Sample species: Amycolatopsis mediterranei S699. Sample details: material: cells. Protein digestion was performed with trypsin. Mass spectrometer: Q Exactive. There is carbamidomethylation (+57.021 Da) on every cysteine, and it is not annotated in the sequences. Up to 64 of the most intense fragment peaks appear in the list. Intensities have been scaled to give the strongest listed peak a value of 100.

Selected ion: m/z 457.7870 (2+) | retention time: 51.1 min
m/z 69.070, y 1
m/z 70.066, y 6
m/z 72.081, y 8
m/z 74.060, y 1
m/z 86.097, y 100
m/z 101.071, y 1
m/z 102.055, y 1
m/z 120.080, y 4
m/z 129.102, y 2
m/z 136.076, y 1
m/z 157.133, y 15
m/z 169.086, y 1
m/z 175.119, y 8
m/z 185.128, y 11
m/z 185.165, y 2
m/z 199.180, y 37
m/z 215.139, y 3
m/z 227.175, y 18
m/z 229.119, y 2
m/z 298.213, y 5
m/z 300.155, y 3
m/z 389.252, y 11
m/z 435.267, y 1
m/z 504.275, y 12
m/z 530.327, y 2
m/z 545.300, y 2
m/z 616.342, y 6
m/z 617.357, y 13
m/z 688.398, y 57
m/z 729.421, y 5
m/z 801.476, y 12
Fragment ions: 74.060 is immonium T; 86.097 is immonium L/I; 157.133 is int. LA-CO; 175.119 is y1; 185.128 is int. LA; 199.180 is a2; 215.139 is int. LT; 227.175 is b2; 229.119 is int. ID; 298.213 is b3; 300.155 is int. AID; 389.252 is y3; 504.275 is y4; 617.357 is y5; 688.398 is y6; 801.476 is y7
Candidate sequences: {"ILAIDLTR": "99%"}
Molecular formula: C41H75N11O12 | Calculated monoisotopic mass: 913.5597 Da | Precursor mass error: -0.2 ppm | Matched intensity: 87% | Protein: Uncharacterized protein (RAM_40845, A0A9R0P5E4) | Species: Amycolatopsis mediterranei | Measured neutral mass: 913.559 Da | Residues whose order the peaks leave open: L6-T7